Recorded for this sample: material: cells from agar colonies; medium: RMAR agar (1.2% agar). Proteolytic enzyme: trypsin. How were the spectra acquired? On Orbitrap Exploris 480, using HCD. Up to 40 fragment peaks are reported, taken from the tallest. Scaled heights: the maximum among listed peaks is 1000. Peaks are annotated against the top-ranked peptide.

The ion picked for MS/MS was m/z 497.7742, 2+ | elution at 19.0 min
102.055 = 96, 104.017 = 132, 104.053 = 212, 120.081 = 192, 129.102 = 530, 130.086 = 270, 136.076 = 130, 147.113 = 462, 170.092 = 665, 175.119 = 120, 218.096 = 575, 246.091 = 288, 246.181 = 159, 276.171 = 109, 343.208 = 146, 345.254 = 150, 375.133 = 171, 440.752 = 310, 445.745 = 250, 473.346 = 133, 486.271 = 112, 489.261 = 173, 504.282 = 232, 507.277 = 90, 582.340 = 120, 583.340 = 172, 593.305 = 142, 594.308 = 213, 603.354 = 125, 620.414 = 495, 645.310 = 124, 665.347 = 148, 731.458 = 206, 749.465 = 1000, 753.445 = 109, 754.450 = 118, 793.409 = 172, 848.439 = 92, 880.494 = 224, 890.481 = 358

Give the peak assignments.
147.113	y1
246.181	y2
345.254	y3
473.346	y4
620.414	y5
880.494	y7
440.752	y7^2+
246.091	b2
375.133	b3
848.439	b7
129.102	y1-H2O
130.086	y1-NH3
218.096	a2
489.261	parent-NH3^2+
276.171	internal-FK
504.282	internal-EFKV
102.055	imm E
104.053	imm M
120.081	imm F

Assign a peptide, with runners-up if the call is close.
NMEFKVVK [very high]

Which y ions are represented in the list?
y1, y2, y3, y4, y5 and y7.

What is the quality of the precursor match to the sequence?
The expected m/z is 497.7731, making the error +2.1 ppm.